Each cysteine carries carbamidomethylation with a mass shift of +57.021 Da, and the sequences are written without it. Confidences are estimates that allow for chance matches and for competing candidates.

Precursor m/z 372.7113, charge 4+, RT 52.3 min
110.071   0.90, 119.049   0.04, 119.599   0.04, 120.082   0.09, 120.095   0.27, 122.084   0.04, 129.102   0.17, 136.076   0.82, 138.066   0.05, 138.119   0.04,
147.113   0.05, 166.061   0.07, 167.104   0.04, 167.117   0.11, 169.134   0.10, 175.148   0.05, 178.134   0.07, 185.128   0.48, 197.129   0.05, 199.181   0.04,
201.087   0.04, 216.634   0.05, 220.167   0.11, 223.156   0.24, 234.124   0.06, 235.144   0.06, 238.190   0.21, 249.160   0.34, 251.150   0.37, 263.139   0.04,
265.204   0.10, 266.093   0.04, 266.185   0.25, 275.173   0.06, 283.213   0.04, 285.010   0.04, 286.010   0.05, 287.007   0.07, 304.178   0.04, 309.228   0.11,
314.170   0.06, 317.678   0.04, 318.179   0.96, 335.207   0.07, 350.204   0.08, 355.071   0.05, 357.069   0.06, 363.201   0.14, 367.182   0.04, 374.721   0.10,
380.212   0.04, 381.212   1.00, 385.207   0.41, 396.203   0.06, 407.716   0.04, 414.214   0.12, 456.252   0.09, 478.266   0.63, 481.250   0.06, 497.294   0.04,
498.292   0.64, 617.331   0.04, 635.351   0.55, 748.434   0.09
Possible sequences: {"R[Label:13C(6)15N(4)]VDPVYIHLAER[Label:13C(6)15N(4)]": "99%"}
Elemental formula: C54[13C]12H106N12[15N]8O18 | Precursor error: +0.1 ppm | Matched intensity: 78% | Backbone bonds with an ion: 10 of 11 | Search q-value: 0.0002 | Protein match: Acetyl-CoA carboxylase 1 (ACACA, Q13085) | Protein positions: 2139-2150 | Measured neutral mass: 1486.816 Da
Explained peaks:
110.071   0.90 [Imm-H], 119.049   0.04 [unknown], 119.599   0.04 [unknown], 120.082   0.09 [unknown], 120.095   0.27 [unknown], 122.084   0.04 [unknown], 129.102   0.17 [unknown], 136.076   0.82 [Imm-Y], 138.066   0.05 [unknown], 138.119   0.04 [unknown],
147.113   0.05 [unknown], 166.061   0.07 [unknown], 167.104   0.04 [unknown], 167.117   0.11 [y1-18], 169.134   0.10 [internal-PV-28], 175.148   0.05 [unknown], 178.134   0.07 [unknown], 185.128   0.48 [y1], 197.129   0.05 [internal-PV], 199.181   0.04 [unknown],
201.087   0.04 [internal-AE], 216.634   0.05 [unknown], 220.167   0.11 [unknown], 223.156   0.24 [internal-IH-28], 234.124   0.06 [unknown], 235.144   0.06 [internal-VY-28], 238.190   0.21 [a2], 249.160   0.34 [b2-17], 251.150   0.37 [internal-IH], 263.139   0.04 [internal-VY],
265.204   0.10 [unknown], 266.093   0.04 [unknown], 266.185   0.25 [b2], 275.173   0.06 [unknown], 283.213   0.04 [unknown], 285.010   0.04 [unknown], 286.010   0.05 [unknown], 287.007   0.07 [unknown], 304.178   0.04 [unknown], 309.228   0.11 [unknown],
314.170   0.06 [y2], 317.678   0.04 [unknown], 318.179   0.96 [y5^2], 335.207   0.07 [unknown], 350.204   0.08 [unknown], 355.071   0.05 [unknown], 357.069   0.06 [unknown], 363.201   0.14 [b3-18], 367.182   0.04 [unknown], 374.721   0.10 [y6^2],
380.212   0.04 [unknown], 381.212   1.00 [b3], 385.207   0.41 [y3], 396.203   0.06 [unknown], 407.716   0.04 [unknown], 414.214   0.12 [internal-YIH], 456.252   0.09 [y7^2], 478.266   0.63 [b4], 481.250   0.06 [unknown], 497.294   0.04 [unknown],
498.292   0.64 [y4], 617.331   0.04 [unknown], 635.351   0.55 [y5], 748.434   0.09 [y6]

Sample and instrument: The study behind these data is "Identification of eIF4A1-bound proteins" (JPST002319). The sample was sourced from Homo sapiens. Experimental condition: strain: HEK293; material: cells; extract: streptavidin pulldown; silac mix: light naive cells vs heavy SBP-tagged eIF4A1-expressing cells. Proteolytic enzyme: trypsin. Data were collected on Q Exactive.